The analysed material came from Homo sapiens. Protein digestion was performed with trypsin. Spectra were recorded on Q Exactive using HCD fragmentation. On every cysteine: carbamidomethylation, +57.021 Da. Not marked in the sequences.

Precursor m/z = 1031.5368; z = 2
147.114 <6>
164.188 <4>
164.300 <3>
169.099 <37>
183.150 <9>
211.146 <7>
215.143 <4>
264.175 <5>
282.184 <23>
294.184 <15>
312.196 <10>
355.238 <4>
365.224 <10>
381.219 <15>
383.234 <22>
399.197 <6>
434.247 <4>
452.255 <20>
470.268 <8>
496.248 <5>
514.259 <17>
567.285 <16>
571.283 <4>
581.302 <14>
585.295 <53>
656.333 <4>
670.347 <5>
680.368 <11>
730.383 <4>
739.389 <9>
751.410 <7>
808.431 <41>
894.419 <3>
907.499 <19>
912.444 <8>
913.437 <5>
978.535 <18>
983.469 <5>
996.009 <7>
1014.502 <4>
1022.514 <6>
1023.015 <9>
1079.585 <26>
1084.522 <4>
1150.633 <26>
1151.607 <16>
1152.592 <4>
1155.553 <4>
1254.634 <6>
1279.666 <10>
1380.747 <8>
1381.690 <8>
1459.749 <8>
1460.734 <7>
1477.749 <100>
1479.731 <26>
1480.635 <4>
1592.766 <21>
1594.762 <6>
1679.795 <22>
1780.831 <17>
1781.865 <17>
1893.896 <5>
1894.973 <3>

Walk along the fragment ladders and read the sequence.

Taking the precursor at m/z 1031.5368 with its charge of 2+, we get a neutral mass of 2061.059 Da.

y series | from C-terminus | start H2O + H+ (19.018):
y1 147.114: +128.096 = K
y2 294.184: +147.070 = F
y3 381.219: +87.035 = S
y4 452.255: +71.036 = A
y5 581.302: +129.047 = E
y6 680.368: +99.066 = V
y7 751.410: +71.042 = A
y8 808.431: +57.021 = G
y9 907.499: +99.068 = V
y10 978.535: +71.036 = A
y11 1079.585: +101.050 = T
y12 1150.633: +71.048 = A
y13 1279.666: +129.033 = E
y15 1477.749: +198.083 = a gap consistent with P + T
y16 1592.766: +115.017 = D
Remaining mass between the last y ion and MH+: 469.30 = an unassigned stretch

b ions, from the N-terminus, starting at a proton (1.007):
b2 169.099: +168.092 = a gap consistent with A + P
b3 282.184: +113.085 = L/I
b4 383.234: +101.050 = T
b5 470.268: +87.034 = S
b6 585.295: +115.027 = D
b? 912.444: +327.149 = an unassigned stretch
b? 983.469: +71.025 = A
b? 1084.522: +101.053 = T
b? 1155.553: +71.031 = A
b? 1254.634: +99.081 = V

From these steps alone: [gap 168.092]LTSD[gap 198.083]EATAVGAVEASFK. L = Leu or Ile.

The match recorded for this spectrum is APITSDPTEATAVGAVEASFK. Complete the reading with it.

AP accounts for the 168.092 gap (calc. 168.090).
PT accounts for the 198.083 gap (calc. 198.100).
Total: 2061.027 Da calculated, 2061.059 Da from the precursor.

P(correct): 0.99
Explained peaks:
147.114 y1
169.099 b2
183.150 int. PI-CO
211.146 int. PI
215.143 int. IT
264.175 b3-H2O
282.184 b3
294.184 y2
312.196 int. PIT
355.238 a4
365.224 b4-H2O
381.219 y3
383.234 b4
434.247 y4-H2O
452.255 y4
470.268 b5
514.259 int. PITSD
567.285 b6-H2O
581.302 y5
585.295 b6
680.368 y6
730.383 y15-H2O²⁺
739.389 y15²⁺
751.410 y7
808.431 y8
894.419 b9-H2O
907.499 y9
912.444 b9
978.535 y10
983.469 b10
996.009 y20²⁺
1022.514 prec-H2O²⁺
1023.015 prec-NH3²⁺
1079.585 y11
1084.522 b11
1150.633 y12
1155.553 b12
1254.634 b13
1279.666 y13
1459.749 y15-H2O
1460.734 y15-NH3
1477.749 y15
1592.766 y16